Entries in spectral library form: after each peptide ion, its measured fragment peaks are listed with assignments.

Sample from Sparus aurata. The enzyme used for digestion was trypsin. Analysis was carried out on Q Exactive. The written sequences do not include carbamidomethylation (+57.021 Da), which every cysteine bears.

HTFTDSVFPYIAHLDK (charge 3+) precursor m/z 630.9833
	130.085, 0.11 (y1-NH3)
	136.075, 0.29 (Y immonium)
	141.101, 0.05
	143.117, 0.08
	147.112, 0.20 (y1)
	157.132, 0.07
	159.091, 0.13
	165.101, 0.18
	169.096, 0.07
	173.127, 0.07
	175.118, 0.20
	177.101, 0.25
	183.148, 0.05
	187.070, 0.06
	187.143, 0.08
	200.138, 0.07
	201.122, 0.09
	202.081, 0.05
	205.096, 0.06
	209.102, 0.05
	215.138, 0.07
	228.133, 0.11
	233.127, 0.12
	239.112, 0.09 (b2)
	244.091, 0.09
	248.138, 0.06
	251.148, 0.06
	259.106, 0.11
	261.122, 0.07
	276.132, 0.82
	322.185, 0.10 (internal-IAH)
	341.216, 0.05
	437.250, 0.06
	478.760, 0.14 (y8++)
	512.281, 0.10 (y4)
	563.219, 0.08
	582.301, 0.10 (internal-PYIAH)
	583.317, 0.10 (y5)
	592.317, 0.08
	602.253, 0.07 (b5)
	657.292, 0.06
	671.272, 0.19 (b6-H2O)
	689.284, 0.14 (b6)
	695.383, 0.06 (internal-PYIAHL)
	696.400, 0.13 (y6)
	697.869, 0.06
	705.399, 0.06
	750.285, 0.06
	760.358, 0.06 (a7)
	770.340, 0.20 (b7-H2O)
	772.320, 0.06
	776.436, 0.05
	788.351, 0.12 (b7)
	859.463, 0.13 (y7)
	873.488, 1.00
	878.342, 0.06
	885.400, 0.13
	886.403, 0.14
	936.428, 0.05
	956.513, 0.33 (y8)
	986.572, 0.15
	998.481, 0.05
	999.490, 0.10
	1226.614, 0.05
Probability: 0.99

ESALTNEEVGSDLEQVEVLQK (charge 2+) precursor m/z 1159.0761
	169.133, 0.09
	196.451, 0.12
	197.128, 0.08
	224.102, 0.08
	228.133, 0.07 (internal-QV)
	242.149, 0.07 (internal-LQ)
	244.091, 0.09 (internal-NE)
	246.090, 0.10
	252.097, 0.07
	257.159, 0.07 (y2-H2O)
	258.144, 0.14 (y2-NH3)
	270.107, 0.19 (b3-H2O)
	275.170, 0.11 (y2)
	288.117, 0.30 (b3)
	345.139, 0.08 (internal-TNE)
	355.195, 0.12
	373.134, 0.14 (internal-NEE)
	383.191, 0.09 (b4-H2O)
	388.253, 0.40 (y3)
	442.031, 0.11
	457.153, 0.07
	459.221, 0.10
	466.228, 0.08
	474.181, 0.15 (internal-TNEE)
	484.238, 0.18 (b5-H2O)
	487.321, 0.26 (y4)
	502.248, 0.09 (b5)
	598.279, 0.10 (b6-H2O)
	616.364, 0.31 (y5)
	715.431, 0.14 (y6)
	727.322, 0.15 (b7-H2O)
	728.313, 0.11 (b7-NH3)
	729.337, 0.09
	730.325, 0.09
	740.866, 0.07
	741.370, 0.36
	741.872, 0.37
	745.332, 0.13 (b7)
	785.819, 0.11
	843.490, 0.14 (y7)
	856.363, 0.08 (b8-H2O)
	857.348, 0.11 (b8-NH3)
	858.376, 0.08
	874.376, 0.08 (b8)
	957.445, 0.17
	972.532, 0.12 (y8)
	1085.618, 0.17 (y9)
	1173.591, 0.12
	1200.645, 0.25 (y10)
	1287.670, 0.23 (y11)
	1344.696, 1.00 (y12)
	1384.682, 0.08
	1443.760, 0.50 (y13)
	1480.733, 0.10
	1481.736, 0.43
	1554.777, 0.08
	1572.806, 0.25 (y14)
	1611.775, 0.09
	1701.831, 0.17
	1702.858, 0.08
	1768.036, 0.08
	1815.877, 0.23 (y16)
	1873.884, 0.13
	1916.934, 0.15 (y17)
Probability: 0.99